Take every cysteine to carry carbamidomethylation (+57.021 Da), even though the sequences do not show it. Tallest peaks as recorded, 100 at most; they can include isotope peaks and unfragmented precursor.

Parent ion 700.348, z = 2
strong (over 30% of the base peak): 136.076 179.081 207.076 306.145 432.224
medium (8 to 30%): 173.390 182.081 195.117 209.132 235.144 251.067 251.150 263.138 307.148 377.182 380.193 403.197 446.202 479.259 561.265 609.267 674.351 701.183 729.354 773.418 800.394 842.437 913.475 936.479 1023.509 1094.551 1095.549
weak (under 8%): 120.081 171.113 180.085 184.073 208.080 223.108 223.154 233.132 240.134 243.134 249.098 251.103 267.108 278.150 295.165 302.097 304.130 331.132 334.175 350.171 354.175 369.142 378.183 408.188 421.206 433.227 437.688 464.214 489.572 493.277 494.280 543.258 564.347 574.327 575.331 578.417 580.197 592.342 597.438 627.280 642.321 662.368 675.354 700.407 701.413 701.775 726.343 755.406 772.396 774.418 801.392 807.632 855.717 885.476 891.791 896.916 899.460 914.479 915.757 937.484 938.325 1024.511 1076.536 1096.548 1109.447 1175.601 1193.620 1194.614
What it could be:
  (carb)-YVASYVLEHLY, strong, 90%
Mods: carbamylation on the N-terminus; Elemental formula: C67H94N14O19; Monoisotopic mass: 1398.6820 Da; Matched intensity: 73%; Neutral mass: 1398.681 Da; Order taken from the database: none
Peak assignments: y1 182.081, y2 295.165, y3 432.224, y4 561.265, y5 674.351, y6 773.418, y7 936.479, y8 1023.509, y9 1094.551, y10 1193.620, b1 207.076, b2 306.145, b3 377.182, b4 464.214, b5 627.280, b6 726.343, y4-H2O 543.258, y6-H2O 755.406, y9-H2O 1076.536, y10-H2O 1175.601, b4-H2O 446.202, b5-H2O 609.267, a1 179.081, a2 278.150, VA internal 171.113, SY-CO internal 223.108, HL-CO internal 223.154, YV-CO internal 235.144, LE internal 243.134, EH-H2O internal 249.098, SY internal 251.103, HL internal 251.150, YV internal 263.138, EH internal 267.108, SYV internal 350.171, LEH internal 380.193, VASY internal 421.206, VLEH internal 479.259, LEHL internal 493.277, Y immonium 136.076, a1 M+1 180.085, b1 M+1 208.080, b2 M+1 307.148, b3 M+1 378.183, y3 M+1 433.227, LEHL internal M+1 494.280, y5 M+1 675.354, y6 M+1 774.418, y7 M+1 937.484, y8 M+1 1024.511, y9 M+1 1095.549, y9 M+2 1096.548, y10 M+1 1194.614

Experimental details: Sample details: organism: human gut microbiota; material: fecal microbes (stool). Protease used: trypsin. Run on Orbitrap Fusion, fragmented with HCD.